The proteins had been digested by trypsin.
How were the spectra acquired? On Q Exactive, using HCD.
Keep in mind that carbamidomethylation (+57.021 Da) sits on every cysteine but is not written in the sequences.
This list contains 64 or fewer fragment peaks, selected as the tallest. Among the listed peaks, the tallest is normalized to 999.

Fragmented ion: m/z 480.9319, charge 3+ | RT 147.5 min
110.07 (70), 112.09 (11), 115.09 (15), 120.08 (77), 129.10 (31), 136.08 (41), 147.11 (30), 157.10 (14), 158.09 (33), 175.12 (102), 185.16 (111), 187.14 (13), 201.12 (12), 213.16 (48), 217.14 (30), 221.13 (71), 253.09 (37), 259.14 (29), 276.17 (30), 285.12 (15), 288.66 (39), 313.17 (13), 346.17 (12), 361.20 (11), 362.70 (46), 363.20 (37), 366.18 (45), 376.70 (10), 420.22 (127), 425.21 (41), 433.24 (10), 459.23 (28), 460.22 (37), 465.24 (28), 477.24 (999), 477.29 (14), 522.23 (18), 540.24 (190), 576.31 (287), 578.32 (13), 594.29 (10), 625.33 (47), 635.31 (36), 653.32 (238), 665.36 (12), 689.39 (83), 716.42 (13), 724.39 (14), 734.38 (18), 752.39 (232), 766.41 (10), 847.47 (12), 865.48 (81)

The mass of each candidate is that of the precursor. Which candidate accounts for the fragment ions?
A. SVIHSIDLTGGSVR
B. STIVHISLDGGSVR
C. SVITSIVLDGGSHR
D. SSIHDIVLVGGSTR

(D)

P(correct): 99%
Fragment assignments: imm H = 110.07; imm R-NH3 = 112.09; int VG-CO = 129.10; int VG = 157.10; y1-NH3 = 158.09; y1 = 175.12; int IV-CO = 185.16; int SI = 201.12; int IV = 213.16; int HD = 253.09; y2-NH3 = 259.14; y2 = 276.17; y6²⁺ = 288.66; y3-NH3 = 346.17; y3 = 363.20; int IHD = 366.18; b7²⁺ = 376.70; y4 = 420.22; b4 = 425.21; b8²⁺ = 433.24; y5-H2O = 459.23; y5-NH3 = 460.22; int HDIV = 465.24; y5 = 477.24; b5-H2O = 522.23; b5 = 540.24; y6 = 576.31; a6 = 625.33; b6-H2O = 635.31; b6 = 653.32; y7 = 689.39; b7-H2O = 734.38; b7 = 752.39; b8-H2O = 847.47; b8 = 865.48